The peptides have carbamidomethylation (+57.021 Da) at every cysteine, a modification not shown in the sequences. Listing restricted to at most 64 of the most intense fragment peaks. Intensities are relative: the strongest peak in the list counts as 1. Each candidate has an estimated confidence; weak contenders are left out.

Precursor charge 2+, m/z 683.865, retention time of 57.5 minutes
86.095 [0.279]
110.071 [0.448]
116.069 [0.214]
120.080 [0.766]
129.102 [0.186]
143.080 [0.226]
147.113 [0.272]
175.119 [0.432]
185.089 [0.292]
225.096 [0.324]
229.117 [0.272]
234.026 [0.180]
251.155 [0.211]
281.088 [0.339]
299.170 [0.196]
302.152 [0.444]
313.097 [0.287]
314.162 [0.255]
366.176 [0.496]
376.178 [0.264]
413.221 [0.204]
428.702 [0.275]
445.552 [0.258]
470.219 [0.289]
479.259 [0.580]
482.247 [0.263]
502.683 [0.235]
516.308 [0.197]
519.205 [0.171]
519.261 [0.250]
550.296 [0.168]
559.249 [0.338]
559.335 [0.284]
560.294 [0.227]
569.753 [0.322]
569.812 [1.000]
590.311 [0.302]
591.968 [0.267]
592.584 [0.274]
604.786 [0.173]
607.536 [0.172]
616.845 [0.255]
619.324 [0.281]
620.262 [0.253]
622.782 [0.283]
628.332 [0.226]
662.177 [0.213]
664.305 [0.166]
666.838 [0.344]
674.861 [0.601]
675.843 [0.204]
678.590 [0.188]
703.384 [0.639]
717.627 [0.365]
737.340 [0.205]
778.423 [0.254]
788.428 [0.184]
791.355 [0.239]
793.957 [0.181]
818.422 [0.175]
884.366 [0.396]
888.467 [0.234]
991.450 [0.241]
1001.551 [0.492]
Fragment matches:
175.12,y(1)
519.26,y(4)
590.31,y(5)
703.38,y(6)
888.47,y(8)
1001.55,y(9)
569.81,y(10)++
229.12,b(2)
366.18,b(3)
479.26,b(4)
550.30,b(5)
674.86,precursor-H2O++
299.17,internal LAN
86.10,immonium L/I
110.07,immonium H
ID: IDHLANIAGTWR 99%
Modifications: none | Cleavages seen: 8 of 11 | Protein match: Glucose 1-dehydrogenase (ywfD1, I3R7E8) | Protein positions: 83-94 | Protein's organism: Haloferax mediterranei | Residues the ladder does not order: I1-D2, G9-W11

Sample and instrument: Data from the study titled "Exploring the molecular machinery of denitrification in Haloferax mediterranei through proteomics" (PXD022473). Species of origin: Haloferax mediterranei ATCC 33500. Experimental condition: strain: R-4 (ATCC 33500); material: membrane fraction (detergent micelles); genotype: wild type; treatment: anaerobic with 50 mM nitrate (denitrifying); time: 6 days anaerobic incubation; medium: 20% salt water with 0.5% yeast extract; extract: Triton X-100 solubilised membrane proteins; method: reversed-phase peptide LC, positive ESI QTOF, Auto MS/MS. Digestion was done with trypsin. Fragmentation: CID.